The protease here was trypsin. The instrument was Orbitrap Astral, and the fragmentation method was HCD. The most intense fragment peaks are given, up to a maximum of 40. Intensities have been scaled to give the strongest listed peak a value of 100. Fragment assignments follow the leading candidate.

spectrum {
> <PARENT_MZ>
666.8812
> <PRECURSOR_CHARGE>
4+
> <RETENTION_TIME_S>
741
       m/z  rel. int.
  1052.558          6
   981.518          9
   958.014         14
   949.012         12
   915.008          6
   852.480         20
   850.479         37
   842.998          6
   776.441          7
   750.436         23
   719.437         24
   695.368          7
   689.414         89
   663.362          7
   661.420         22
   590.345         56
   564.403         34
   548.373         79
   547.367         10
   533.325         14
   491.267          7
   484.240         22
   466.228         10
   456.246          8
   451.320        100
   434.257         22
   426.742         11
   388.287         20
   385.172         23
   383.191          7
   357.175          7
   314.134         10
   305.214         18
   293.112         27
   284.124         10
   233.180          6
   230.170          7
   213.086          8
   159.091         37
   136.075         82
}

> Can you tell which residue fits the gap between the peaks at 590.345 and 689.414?
A difference of 99.069 is observed; it matches valine (V), residue mass 99.068.

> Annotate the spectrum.
451.32: y1 +K[TMTpro]
564.40: y2 +L
750.44: y7++
434.26: b1 +[TMTpro]-E
533.33: b2 +V
590.35: b3 +G
689.41: b4 +V
852.48: b5 +Y
981.52: b6 +E
1052.56: b7 +A
958.01: b12++
949.01: b12-H2O++
661.42: a4
293.11: internal YE
663.36: internal K[TMTpro]DD
776.44: internal LK[TMTpro]DD
136.08: imm(Y)
159.09: imm(W)
305.21: tag ion

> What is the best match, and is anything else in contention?
[TMTpro]-EVGVYEALK[TMTpro]DDSWLK[TMTpro] - 0.99

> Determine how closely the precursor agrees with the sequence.
theoretical_mz=666.8821; error=-1.3 ppm.